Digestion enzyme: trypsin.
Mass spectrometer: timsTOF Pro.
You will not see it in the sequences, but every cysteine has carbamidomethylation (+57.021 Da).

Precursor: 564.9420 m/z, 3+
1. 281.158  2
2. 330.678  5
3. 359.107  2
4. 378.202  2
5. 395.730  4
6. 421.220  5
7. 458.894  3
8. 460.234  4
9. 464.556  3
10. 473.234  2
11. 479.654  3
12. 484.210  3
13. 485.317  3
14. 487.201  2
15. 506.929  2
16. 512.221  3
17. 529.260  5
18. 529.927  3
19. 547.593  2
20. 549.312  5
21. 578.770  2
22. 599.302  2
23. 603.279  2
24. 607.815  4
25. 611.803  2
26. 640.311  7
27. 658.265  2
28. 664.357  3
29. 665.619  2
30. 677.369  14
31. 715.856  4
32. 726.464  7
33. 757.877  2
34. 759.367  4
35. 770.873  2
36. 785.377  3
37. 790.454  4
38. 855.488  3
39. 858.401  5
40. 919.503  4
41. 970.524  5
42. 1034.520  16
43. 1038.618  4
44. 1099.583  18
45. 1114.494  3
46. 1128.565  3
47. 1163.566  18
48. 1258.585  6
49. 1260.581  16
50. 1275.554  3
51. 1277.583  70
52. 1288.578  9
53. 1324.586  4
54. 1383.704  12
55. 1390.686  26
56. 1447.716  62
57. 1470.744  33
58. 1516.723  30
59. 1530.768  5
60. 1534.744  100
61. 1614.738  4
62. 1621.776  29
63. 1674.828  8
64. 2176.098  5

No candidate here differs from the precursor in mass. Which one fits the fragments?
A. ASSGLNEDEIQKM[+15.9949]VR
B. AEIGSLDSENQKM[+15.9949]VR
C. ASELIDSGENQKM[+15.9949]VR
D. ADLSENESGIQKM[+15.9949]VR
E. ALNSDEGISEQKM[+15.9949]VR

A; ASSGLNEDEIQKM[+15.9949]VR.

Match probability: 0.99
Ions assigned:
421.220	y3
549.312	y4
677.369	y5
790.454	y6
395.730	y6 2+
919.503	y7
1034.520	y8
1163.566	y9
1390.686	y11
1447.716	y12
1534.744	y13
1621.776	y14
485.317	y4-CH4SO
330.678	y5-NH3 2+
970.524	y8-CH4SO
1260.581	y10-NH3
1383.704	y12-CH4SO
715.856	y12-NH3 2+
1470.744	y13-CH4SO
1516.723	y13-H2O
759.367	y13-NH3 2+
487.201	internal-EDEI